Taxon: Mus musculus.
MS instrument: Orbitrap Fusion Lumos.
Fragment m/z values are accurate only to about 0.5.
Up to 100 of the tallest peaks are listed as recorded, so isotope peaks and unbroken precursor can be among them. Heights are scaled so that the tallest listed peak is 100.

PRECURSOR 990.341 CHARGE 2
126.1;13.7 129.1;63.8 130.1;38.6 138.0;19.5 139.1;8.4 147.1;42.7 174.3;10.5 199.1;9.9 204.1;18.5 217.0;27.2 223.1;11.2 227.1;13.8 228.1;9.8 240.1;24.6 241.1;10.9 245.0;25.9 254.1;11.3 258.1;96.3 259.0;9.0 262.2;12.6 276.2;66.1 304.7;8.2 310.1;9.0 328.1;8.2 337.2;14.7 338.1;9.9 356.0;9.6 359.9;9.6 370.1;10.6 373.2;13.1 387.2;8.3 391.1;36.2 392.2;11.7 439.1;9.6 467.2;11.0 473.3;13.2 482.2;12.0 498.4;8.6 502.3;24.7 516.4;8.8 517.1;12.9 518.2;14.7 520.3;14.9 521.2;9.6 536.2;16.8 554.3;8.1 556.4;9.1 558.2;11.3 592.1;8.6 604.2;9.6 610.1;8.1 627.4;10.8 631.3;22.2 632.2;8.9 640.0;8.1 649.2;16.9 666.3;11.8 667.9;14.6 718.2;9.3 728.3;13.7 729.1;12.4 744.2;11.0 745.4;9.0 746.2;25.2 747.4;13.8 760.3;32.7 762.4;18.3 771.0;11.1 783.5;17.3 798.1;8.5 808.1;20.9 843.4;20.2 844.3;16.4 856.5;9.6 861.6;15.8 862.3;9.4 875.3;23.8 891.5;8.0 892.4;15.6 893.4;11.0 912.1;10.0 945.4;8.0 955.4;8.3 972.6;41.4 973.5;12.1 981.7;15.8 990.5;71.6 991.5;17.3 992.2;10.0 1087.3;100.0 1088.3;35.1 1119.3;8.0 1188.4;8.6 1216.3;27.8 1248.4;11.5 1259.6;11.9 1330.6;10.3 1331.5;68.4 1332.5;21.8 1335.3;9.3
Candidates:
#1 [Dehydrated]-EDDDDRDEDEDEEDEK 99%
Mods: dehydration on the N-terminus
Monoisotopic mass: 1978.6672 Da
Share of listed intensity explained: 41%
Cleavages seen: 11 of 15
Protein match: Calreticulin (Calr, P14211)
Residues: 386-401
Taxon: Mus musculus
Order not fixed by the main ion series: E1-D2, D5-R6, E8-D9
Fragment annotation:
* 147.1 = y1
* 276.2 = y2
* 391.1 = y3
* 520.3 = y4
* 649.2 = y5
* 762.4 = y12²⁺
* 227.1 = b2
* 728.3 = b6
* 843.4 = b7
* 1087.3 = b9
* 1216.3 = b10
* 1331.5 = b11
* 129.1 = y1-H2O
* 258.1 = y2-H2O
* 746.2 = y6-H2O
* 875.3 = y7-H2O
* 439.1 = b4-H2O
* 955.4 = b8-NH3
* 199.1 = a2
* 392.2 = y3 M+1
* 747.4 = y6-H2O M+1
* 1088.3 = b9 M+1
* 1332.5 = b11 M+1